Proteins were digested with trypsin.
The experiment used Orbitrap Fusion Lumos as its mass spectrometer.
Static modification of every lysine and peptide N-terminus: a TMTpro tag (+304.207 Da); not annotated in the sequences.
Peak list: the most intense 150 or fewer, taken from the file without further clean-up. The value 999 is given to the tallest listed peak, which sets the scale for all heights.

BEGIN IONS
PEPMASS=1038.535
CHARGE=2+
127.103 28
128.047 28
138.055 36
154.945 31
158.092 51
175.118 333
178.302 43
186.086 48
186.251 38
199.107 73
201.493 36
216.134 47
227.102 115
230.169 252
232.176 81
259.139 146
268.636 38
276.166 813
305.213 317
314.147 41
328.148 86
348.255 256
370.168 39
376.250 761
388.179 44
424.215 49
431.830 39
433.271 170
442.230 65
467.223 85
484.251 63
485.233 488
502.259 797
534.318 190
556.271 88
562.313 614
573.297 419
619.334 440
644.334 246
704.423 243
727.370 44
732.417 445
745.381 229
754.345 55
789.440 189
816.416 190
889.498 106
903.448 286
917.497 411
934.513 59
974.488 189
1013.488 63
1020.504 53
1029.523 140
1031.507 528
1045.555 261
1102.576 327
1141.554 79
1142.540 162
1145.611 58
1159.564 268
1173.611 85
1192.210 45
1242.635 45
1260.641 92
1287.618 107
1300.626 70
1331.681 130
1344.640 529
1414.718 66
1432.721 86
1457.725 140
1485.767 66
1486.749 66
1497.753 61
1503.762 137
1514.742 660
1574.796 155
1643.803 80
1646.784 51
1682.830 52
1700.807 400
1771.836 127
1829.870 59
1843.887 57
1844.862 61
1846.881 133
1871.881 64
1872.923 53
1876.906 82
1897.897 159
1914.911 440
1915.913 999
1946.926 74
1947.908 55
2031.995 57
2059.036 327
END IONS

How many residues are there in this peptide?
The peptide is 19 residues long.

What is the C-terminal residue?
Arginine, i.e. R.

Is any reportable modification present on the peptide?
No, nothing to report.

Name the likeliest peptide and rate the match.
AGEGLGQQGASATAAPETR (0.99)

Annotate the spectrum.
y2 276.166 | y4 502.259 | b1 376.250 | y16 1514.742 | b3 562.313 | y14 1344.640 | y11 1031.507 | y4-NH3 485.233 | b5 732.417 | b4 619.334 | y5 573.297 | b7 917.497 | y18 1700.807 | y1 175.118 | b9 1102.576 | intact tag 305.213 | y9 903.448 | y12 1159.564 | b8 1045.555 | a1 348.255 | y6 644.334 | a5 704.423 | y7 745.381 | y8 816.416 | a3 534.318 | b6 789.440 | y10 974.488 | b2 433.271 | y12-NH3 1142.540 | b15 1574.796 | y2-NH3 259.139 | precursor-H2O²⁺ 1029.523 | y15 1457.725 | b14 1503.762 | b12 1331.681 | PE internal 227.102 | y13 1287.618 | a7 889.498 | b11 1260.641 | y5-NH3 556.271 | PET internal 328.148 | b13 1432.721 | b10 1173.611 | y17 1643.803 | y12-H2O 1141.554 | PE-CO internal 199.107 | b14-H2O 1485.767 | b13-H2O 1414.718 | b14-NH3 1486.749 | y4-H2O 484.251 | y11-H2O 1013.488 | a10 1145.611 | y1-NH3 158.092 | GQ internal 186.086 | b11-H2O 1242.635 | y3-NH3 388.179 | y7-H2O 727.370 | GQQ internal 314.147

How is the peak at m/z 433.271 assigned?
What appears at m/z 433.271 is b2, namely the first 2 residues (AG), charge 1+.

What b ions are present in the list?
b1, b2, b3, b4, b5, b6, b7, b8, b9, b10, b11, b12, b13, b14 and b15.

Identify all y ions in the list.
y1, y2, y4, y5, y6, y7, y8, y9, y10, y11, y12, y13, y14, y15, y16, y17 and y18.

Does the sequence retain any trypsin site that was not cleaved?
Zero.